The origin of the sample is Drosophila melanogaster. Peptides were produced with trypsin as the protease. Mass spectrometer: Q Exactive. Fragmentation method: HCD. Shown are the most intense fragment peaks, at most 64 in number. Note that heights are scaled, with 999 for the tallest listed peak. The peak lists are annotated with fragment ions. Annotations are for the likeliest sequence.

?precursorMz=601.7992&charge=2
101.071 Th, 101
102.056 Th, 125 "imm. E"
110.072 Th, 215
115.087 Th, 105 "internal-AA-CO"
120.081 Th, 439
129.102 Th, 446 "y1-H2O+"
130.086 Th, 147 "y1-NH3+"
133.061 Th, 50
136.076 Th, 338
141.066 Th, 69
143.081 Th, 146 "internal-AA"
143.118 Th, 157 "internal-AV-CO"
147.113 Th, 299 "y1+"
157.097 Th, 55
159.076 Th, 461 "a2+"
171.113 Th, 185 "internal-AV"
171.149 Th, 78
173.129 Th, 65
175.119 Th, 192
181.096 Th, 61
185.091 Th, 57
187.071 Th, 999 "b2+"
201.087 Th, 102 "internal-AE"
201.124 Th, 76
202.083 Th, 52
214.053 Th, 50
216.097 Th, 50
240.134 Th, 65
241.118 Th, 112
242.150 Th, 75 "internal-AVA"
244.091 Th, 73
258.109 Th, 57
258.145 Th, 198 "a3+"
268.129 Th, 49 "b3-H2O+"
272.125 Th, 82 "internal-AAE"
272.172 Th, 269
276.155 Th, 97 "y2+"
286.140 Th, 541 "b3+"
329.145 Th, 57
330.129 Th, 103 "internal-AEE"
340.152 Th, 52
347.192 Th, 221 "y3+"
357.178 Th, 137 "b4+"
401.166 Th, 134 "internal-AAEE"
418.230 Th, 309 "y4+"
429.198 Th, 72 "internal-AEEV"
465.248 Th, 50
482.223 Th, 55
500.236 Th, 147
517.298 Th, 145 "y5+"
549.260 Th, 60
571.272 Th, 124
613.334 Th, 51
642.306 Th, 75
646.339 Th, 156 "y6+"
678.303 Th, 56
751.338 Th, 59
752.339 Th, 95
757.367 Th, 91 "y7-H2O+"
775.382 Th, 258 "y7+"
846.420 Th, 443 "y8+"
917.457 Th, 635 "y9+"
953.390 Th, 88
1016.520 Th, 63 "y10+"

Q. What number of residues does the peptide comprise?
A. The peptide has 12 residues.

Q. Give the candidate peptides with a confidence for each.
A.
- DAVAAEEVAAEK (99%)

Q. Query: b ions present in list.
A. b2, b3 and b4.